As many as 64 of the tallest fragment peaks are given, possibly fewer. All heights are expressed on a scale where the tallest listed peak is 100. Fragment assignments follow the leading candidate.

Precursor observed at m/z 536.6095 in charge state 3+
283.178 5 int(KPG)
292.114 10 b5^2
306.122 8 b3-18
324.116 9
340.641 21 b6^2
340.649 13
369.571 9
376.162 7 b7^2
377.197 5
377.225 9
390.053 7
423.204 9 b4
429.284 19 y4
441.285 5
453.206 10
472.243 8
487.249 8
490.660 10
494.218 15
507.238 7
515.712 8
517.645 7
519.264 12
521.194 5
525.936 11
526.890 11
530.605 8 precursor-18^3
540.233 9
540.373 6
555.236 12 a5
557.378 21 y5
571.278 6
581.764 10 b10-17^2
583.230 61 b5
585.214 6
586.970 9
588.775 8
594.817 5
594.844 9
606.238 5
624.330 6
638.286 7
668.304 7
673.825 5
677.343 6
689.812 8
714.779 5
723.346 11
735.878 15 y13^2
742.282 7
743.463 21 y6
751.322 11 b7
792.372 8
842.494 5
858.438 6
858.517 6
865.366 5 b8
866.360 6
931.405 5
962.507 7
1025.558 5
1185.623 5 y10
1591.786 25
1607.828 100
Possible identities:
1) HGEVC(cam)PANWKPGKK - very strong
PTMs: carbamidomethylation on C5 | Molecular formula: C71H110N22O19S | Calculated monoisotopic mass: 1606.8038 Da | Mass error: +1.8 ppm | Measured neutral mass: 1606.807 Da | Order not shown by the fragments: G2-V4, P11-K14

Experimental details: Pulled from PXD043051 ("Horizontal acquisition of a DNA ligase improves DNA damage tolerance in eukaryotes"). The sample material stems from Adineta vaga. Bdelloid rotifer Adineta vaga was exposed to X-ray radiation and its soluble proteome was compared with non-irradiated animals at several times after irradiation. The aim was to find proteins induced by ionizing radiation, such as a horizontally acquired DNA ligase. Conditions of this sample: material: whole animal soluble protein extract. The digestion used trypsin. Which instrument? timsTOF Pro.